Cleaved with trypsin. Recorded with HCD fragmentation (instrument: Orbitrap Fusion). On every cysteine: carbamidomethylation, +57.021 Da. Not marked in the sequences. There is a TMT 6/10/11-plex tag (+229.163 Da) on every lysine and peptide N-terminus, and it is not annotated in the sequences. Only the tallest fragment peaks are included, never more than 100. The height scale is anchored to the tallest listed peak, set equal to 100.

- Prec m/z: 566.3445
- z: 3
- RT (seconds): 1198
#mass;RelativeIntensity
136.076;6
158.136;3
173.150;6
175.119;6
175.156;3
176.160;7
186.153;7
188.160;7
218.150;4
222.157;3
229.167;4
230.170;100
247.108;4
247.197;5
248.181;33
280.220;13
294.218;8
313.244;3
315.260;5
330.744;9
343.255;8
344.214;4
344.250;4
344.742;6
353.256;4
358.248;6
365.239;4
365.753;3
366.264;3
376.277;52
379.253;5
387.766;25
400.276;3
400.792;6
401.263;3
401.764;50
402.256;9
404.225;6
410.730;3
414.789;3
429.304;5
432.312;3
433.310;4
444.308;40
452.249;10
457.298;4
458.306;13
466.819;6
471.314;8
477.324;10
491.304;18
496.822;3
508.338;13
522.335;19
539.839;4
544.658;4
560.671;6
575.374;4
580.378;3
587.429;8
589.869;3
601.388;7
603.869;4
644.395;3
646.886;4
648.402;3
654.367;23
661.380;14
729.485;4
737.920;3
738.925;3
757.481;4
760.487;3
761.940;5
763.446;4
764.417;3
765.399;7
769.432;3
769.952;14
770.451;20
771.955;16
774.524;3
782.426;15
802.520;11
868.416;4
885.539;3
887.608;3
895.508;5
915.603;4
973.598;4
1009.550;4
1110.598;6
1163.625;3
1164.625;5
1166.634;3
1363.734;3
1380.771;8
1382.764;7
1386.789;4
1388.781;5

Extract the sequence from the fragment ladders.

The neutral mass is 1696.012 Da for the 3+ precursor at m/z 566.3445.

y series from the C-terminal end, starting value H2O + H+ (19.018):
y1 376.277: +357.259 = K(+229.16)
y2 491.304: +115.027 = D
y3 654.367: +163.063 = Y
y4 782.426: +128.059 = Q
y5 895.508: +113.082 = L/I
y6 1009.550: +114.042 = N
y7 1110.598: +101.048 = T
The last y ion falls 586.42 short of MH+, which corresponds to K(+229.16) with the terminal +229.16

Start at 1.007 (a proton) and follow the b series from the N-terminus:
b1 587.429: +586.422 = K(+229.16) with the terminal +229.16
b3 802.520: +215.091 = a gap consistent with N + T, or Q + S
b4 915.603: +113.083 = L/I

The matching sequence is KTNIQYDK, which has a calculated mass of 1696.013 Da. The mass differences alone cannot distinguish L from I.

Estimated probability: 99%
Fragment matches:
immonium Y: 136.076
tag ion: 230.170
b1++: 294.218
b2++: 344.742
y1: 376.277
b3++: 401.764
b4++: 458.306
y2: 491.304
b5++: 522.335
parent-NH3+++: 560.671
b1: 587.429
b6++: 603.869
y3: 654.367
b7++: 661.380
y4-H2O: 764.417
y4-NH3: 765.399
a3: 774.524
y4: 782.426
b3: 802.520
a4: 887.608
y5: 895.508
b4: 915.603
y6: 1009.550
y7: 1110.598